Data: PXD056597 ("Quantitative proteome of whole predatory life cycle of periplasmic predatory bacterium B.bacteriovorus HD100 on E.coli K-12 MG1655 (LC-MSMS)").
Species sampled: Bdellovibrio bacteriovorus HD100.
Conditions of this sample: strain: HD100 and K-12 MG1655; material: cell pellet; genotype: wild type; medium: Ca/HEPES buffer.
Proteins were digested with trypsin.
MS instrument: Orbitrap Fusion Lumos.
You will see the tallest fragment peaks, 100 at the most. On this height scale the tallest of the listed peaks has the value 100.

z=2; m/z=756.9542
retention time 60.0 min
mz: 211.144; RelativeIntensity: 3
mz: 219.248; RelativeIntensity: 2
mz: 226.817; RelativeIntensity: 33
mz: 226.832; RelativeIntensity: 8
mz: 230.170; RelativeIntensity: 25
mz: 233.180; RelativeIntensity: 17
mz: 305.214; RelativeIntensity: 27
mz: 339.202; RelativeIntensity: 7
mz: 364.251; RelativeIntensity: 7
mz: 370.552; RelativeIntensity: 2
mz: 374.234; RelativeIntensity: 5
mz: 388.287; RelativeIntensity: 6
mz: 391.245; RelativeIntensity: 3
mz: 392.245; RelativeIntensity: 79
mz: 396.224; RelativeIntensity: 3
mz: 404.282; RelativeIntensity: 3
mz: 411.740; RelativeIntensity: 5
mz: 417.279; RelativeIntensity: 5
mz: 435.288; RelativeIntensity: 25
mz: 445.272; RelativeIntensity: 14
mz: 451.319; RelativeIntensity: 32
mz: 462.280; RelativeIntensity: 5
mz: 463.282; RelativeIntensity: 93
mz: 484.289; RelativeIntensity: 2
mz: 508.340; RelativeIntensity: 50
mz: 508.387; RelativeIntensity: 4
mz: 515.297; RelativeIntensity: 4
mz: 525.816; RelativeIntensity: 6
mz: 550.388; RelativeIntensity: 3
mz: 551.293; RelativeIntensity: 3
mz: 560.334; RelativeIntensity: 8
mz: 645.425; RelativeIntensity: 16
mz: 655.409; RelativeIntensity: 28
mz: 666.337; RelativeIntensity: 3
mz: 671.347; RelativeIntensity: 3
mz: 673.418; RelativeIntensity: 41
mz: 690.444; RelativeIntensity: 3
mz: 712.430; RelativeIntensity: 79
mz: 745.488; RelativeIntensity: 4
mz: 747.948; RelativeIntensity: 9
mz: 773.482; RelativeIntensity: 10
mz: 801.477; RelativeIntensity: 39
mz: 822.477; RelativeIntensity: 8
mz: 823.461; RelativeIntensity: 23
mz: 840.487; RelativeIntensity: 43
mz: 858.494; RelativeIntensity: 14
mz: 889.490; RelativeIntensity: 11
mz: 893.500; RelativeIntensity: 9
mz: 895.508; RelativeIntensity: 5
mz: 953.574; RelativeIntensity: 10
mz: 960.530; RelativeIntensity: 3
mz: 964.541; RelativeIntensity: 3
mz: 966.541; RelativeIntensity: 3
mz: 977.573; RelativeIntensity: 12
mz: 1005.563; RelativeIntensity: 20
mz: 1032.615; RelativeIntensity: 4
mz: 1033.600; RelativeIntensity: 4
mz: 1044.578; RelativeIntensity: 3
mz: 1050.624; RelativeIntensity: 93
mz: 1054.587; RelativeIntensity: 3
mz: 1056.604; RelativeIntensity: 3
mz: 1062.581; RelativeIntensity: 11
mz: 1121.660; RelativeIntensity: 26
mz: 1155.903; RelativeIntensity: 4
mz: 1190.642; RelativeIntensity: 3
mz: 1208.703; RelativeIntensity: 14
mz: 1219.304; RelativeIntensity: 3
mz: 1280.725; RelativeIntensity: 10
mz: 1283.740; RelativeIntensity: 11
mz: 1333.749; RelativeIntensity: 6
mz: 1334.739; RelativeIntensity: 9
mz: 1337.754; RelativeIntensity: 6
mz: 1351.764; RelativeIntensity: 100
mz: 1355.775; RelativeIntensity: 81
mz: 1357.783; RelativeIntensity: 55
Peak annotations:
451.319  y1 +K[TMTpro]
508.340  y2 +G
655.409  y3 +F
712.430  y4 +G
840.487  y5 +Q
953.574  y6 +I
1050.624  y7 +P
525.816  y7^2
1121.660  y8 +A
392.245  b1 +[TMTpro]-S
463.282  b2 +A
560.334  b3 +P
673.418  b4 +I
801.477  b5 +Q
858.494  b6 +G
1005.563  b7 +F
1062.581  b8 +G
823.461  y5-17
1033.600  y7-17
445.272  b2-18
1044.578  b8-18
364.251  a1
435.288  a2
645.425  a4
773.482  a5
977.573  a7
747.948  p-18^2
211.144  int(PI)
339.202  int(PIQ)
396.224  int(PIQG)
305.214  cleaved tag
Proposed peptide: [TMTpro]-SAPIQGFGK[TMTpro]
ID confidence: near certain, 99%
Alternatives: n/a
Precursor error: -1.2 ppm
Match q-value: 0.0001
Protein match: Aspartate carbamoyltransferase (pyrB, Q6MPJ8)
Location: 35-43
Precursor neutral mass: 1511.894 Da